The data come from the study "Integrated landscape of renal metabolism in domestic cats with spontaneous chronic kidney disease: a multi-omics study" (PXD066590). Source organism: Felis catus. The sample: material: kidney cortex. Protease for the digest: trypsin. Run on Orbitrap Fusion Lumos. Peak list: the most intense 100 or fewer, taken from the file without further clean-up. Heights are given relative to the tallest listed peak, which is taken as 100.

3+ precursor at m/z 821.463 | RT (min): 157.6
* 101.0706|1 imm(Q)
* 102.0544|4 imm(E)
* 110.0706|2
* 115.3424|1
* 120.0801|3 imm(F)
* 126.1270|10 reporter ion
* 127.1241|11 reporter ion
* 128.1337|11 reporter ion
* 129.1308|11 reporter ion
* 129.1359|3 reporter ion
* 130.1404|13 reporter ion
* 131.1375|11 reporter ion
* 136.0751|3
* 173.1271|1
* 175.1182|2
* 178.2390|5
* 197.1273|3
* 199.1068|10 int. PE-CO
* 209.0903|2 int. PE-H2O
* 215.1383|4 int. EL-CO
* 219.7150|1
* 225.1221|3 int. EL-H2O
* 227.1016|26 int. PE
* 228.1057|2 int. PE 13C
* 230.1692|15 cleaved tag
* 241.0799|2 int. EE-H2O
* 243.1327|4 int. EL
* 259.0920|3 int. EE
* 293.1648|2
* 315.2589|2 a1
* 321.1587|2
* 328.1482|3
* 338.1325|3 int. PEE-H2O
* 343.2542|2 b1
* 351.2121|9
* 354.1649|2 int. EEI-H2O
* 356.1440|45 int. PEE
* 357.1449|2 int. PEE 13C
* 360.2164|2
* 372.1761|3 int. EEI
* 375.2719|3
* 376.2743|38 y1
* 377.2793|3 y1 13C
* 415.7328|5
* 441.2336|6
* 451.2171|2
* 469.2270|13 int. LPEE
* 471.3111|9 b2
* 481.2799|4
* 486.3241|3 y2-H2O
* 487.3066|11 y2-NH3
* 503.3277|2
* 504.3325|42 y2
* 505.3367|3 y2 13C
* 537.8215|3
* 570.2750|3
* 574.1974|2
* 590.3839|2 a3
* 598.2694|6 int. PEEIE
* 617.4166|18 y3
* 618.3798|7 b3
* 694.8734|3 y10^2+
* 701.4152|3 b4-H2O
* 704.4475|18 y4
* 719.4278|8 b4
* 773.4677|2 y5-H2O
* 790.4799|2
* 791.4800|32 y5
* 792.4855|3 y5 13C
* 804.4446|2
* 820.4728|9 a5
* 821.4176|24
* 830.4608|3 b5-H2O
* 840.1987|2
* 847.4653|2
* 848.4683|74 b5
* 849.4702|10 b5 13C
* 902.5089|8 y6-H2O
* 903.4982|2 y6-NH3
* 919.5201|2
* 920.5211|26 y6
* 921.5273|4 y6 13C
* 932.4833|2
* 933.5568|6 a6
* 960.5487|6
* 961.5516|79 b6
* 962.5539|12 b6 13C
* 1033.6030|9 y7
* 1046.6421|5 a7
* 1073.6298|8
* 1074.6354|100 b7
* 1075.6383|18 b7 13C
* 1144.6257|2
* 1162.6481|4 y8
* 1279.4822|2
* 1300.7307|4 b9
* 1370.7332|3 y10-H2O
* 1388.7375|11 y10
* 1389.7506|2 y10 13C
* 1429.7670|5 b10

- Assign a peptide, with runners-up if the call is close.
  1. (tmt)-LQFTELLPEEIESSLQK(tmt), probability 99%

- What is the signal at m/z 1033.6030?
  You are looking at y7 at m/z 1033.6030, which corresponds to the last 7 residues (IESSLQK), charge 1+.

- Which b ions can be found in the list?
  b1, b2, b3, b4, b5, b6, b7, b9 and b10.

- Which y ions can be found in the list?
  y1, y2, y3, y4, y5, y6, y7, y8 and y10.

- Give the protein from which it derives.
  Complex I assembly factor TIMMDC1, mitochondrial (A0ABI7Y7D1), residues 102 to 118.